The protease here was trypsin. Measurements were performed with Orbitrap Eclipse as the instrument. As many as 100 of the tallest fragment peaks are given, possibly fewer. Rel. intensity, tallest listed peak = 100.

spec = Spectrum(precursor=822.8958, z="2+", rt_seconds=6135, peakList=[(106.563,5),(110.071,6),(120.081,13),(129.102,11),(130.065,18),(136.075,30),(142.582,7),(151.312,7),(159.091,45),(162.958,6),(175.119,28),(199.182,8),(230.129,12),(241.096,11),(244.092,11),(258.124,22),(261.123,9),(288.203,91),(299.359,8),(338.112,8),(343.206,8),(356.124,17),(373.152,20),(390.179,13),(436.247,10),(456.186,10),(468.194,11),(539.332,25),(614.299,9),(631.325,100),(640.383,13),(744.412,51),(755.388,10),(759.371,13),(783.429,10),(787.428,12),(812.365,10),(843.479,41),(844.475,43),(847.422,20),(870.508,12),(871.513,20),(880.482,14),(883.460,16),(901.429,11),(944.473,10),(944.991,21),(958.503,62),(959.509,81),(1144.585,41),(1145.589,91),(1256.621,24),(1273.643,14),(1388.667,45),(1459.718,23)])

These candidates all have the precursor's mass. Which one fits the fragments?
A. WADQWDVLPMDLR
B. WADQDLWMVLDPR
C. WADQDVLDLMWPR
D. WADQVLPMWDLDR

WADQWDVLPMDLR, listed as A.

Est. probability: 0.99
Explained peaks:
mz,ion
631.325,y5+
288.203,y2+
958.503,y8+
744.412,y6+
159.091,imm. W
844.475,y7+ isotope
1144.585,y9+
843.479,y7+
175.119,y1+
258.124,b2+
373.152,b3+
230.129,a2+
244.092,int DQ
614.299,y5-NH3+